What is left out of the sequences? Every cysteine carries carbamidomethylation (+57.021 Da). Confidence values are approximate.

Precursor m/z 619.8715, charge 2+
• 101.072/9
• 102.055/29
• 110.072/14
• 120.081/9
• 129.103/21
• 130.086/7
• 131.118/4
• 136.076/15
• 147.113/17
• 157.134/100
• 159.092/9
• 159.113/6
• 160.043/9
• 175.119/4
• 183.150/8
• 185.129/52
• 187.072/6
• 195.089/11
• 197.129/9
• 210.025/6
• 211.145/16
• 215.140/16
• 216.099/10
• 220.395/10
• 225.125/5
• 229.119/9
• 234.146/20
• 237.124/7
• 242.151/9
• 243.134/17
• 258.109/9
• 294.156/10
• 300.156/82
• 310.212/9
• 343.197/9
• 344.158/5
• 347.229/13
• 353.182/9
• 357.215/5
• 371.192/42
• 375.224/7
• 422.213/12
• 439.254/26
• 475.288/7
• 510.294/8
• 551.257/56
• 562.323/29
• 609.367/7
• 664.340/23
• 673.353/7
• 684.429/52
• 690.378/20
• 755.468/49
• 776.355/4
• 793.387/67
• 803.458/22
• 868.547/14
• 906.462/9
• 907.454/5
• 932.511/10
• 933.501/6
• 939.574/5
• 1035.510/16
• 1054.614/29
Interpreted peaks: y1+ +K (147.113) | y3+ +EV (375.224) | y6+ +PLV (684.429) | y7+ +A (755.468) | y8+ +I (868.547) | y10+ +DA (1054.614) | b2+ +AL (185.129) | b3+ +D (300.156) | b4+ +A (371.192) | y1-H2O+ (129.103) | y1-NH3+ (130.086) | y3-H2O+ (357.215) | b4-H2O+ (353.182) | a2+ (157.134) | a4+ (343.197) | int. PL-CO (183.150) | int. DA (187.072) | int. PL (211.145) | int. LD (229.119) | int. PLV (310.212) | int. PLVE (439.254) | imm E (102.055)
Rank 1: ALDAIAPLVEVK
Reliability: 99%
Alternative assignments: -
Modified residues: none | Calculated mass: 1237.7282 Da | Bonds covered: 7 of 11 | Stretches of unproven order: A1-L2, P7-V9, E10-V11

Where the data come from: The digestion used trypsin. Data acquired on Orbitrap Fusion. Processing: isotope clusters collapsed and converted to charge 1; other peaks left as measured.